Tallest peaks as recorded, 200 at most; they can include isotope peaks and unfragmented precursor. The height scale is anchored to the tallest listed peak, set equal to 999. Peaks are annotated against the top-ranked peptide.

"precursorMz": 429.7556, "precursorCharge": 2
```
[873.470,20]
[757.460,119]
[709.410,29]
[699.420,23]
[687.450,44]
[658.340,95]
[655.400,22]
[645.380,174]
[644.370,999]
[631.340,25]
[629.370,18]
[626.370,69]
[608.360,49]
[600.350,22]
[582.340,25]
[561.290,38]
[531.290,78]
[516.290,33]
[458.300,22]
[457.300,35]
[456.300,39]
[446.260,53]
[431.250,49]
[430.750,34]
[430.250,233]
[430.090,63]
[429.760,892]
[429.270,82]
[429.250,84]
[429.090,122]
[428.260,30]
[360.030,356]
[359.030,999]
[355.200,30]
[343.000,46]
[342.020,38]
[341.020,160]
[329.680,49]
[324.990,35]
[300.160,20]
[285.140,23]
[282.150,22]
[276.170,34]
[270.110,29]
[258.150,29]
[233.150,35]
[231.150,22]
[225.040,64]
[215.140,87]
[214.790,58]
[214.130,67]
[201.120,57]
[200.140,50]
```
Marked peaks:
y6: 644.37
p^2: 429.76
y7: 757.46
b2: 215.14
b6: 626.37
b6-H2O: 608.36
y2: 233.15
b7-H2O^2: 355.20
b7-H2O: 709.41
Leading candidate: TLGRPTTL
Reliability: doubtful
Observed mass: 857.497 Da

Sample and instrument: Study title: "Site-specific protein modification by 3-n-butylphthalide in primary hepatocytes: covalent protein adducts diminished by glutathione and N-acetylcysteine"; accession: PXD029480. Biological source: Rattus norvegicus. Protease for the digest: trypsin. MS instrument: Q Exactive HF-X.